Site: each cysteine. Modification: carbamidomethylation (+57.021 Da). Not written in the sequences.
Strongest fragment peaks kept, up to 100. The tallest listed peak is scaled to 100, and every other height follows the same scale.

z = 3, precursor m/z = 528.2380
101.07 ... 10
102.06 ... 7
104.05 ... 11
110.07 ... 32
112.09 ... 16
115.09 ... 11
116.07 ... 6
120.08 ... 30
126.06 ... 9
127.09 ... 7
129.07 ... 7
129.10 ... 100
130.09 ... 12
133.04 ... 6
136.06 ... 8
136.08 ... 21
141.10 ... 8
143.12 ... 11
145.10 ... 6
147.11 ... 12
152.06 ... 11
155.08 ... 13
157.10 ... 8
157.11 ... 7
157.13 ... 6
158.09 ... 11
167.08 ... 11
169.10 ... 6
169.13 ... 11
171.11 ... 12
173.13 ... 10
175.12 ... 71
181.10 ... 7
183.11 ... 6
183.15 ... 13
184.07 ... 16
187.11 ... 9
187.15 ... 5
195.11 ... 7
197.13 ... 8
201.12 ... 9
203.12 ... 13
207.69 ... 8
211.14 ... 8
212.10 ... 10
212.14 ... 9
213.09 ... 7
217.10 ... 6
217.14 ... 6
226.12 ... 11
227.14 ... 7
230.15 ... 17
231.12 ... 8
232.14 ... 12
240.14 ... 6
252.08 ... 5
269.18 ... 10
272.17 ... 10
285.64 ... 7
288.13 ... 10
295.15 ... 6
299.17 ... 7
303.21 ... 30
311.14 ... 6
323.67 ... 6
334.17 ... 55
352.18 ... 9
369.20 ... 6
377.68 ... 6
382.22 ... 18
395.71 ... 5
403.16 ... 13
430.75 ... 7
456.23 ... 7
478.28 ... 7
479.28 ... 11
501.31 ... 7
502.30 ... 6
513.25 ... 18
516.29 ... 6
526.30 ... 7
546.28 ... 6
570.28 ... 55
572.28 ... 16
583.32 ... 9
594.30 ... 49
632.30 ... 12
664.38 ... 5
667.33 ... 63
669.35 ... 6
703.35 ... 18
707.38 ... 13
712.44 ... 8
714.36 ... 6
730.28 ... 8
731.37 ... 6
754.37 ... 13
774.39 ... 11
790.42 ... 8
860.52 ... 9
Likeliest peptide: TKS(ph)FADVSPGGSHGR
Probability: 95%
Calculated mass: 1581.6937 Da | Precursor error: -1.0 ppm | Cleavages seen: 10 of 14 | From protein: General amino-acid permease GAP1 (NCU05830, Q7S5L3) | Position in protein: 50-64 | Organism: Neurospora crassa | Residues whose order the peaks leave open: T1-K2, S3-D6
Peak annotations: 175.12 -> y1, 667.33 -> y7, 570.28 -> y6, 334.17 -> y7++, 110.07 -> H immonium, 120.08 -> F immonium, 513.25 -> y5, 230.15 -> b2, 112.09 -> R-NH3 immonium, 754.37 -> y8, 232.14 -> y2, 632.30 -> b6-H3PO4, 158.09 -> y1-NH3, 212.10 -> internal PGG, 352.18 -> y3-NH3, 212.14 -> b2-H2O, 730.28 -> b6, 285.64 -> y6++, 456.23 -> y4, 299.17 -> b3-H3PO4, 157.11 -> y1-H2O, 731.37 -> b7-H3PO4, 377.68 -> y8++, 369.20 -> y3

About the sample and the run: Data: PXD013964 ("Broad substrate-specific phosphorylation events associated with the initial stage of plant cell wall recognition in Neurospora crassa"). The sample is from Neurospora crassa. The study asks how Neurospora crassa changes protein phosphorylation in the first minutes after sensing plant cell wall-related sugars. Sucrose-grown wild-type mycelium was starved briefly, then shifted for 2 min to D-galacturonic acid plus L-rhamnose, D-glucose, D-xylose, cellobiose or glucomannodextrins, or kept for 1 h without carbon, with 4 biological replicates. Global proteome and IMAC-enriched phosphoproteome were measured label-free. Conditions of this sample: strain: FGSC 2489; genotype: wild type; medium: Vogel's salts, pre-grown on 2% sucrose; treatment: cellobiose; dose: 0.5%; time: 2 minute; extract: IMAC phosphopeptide enrichment. Proteins were cut into peptides with trypsin. MS instrument: Q Exactive.